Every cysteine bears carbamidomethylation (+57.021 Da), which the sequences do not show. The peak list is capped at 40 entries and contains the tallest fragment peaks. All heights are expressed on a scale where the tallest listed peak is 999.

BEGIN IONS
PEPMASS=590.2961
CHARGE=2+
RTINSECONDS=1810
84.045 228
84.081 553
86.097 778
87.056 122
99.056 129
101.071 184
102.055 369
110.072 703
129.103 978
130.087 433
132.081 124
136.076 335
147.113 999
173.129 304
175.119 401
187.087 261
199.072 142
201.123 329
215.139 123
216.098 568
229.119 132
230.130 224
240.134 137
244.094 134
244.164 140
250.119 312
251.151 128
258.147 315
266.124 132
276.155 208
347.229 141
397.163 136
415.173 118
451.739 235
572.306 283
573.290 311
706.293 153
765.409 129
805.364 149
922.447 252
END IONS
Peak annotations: immonium E-H2O (84.045) | immonium K-NH3 (84.081) | a1 (87.056) | immonium Q (101.071) | immonium E (102.055) | immonium H (110.072) | y1-H2O (129.103) | y1-NH3 (130.087) | immonium Y (136.076) | y1 (147.113) | a2 (250.119) | y2-H2O (258.147) | y2 (276.155) | b3-H2O (397.163) | b3 (415.173) | y7++ (451.739) | b5 (706.293) | y6 (765.409) | b6 (805.364)
Best hit: NYHQYVVEK (0.99)
Calculated monoisotopic mass: 1178.5720 Da
Explained intensity: 56%
Cleavages seen: 6 of 8
From protein: 1-phosphatidylinositol-5-phosphate 4-kinase (ppk-2, Q9BL73)
Location: 158-166
Taxon: Caenorhabditis elegans
Measured neutral mass: 1178.578 Da
Residues the ladder does not order: N1-Y2, Q4-Y5

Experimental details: Organisms in this study: Caenorhabditis elegans and Homo sapiens. Cleavage enzyme: trypsin. Setup: Q Exactive HF, HCD.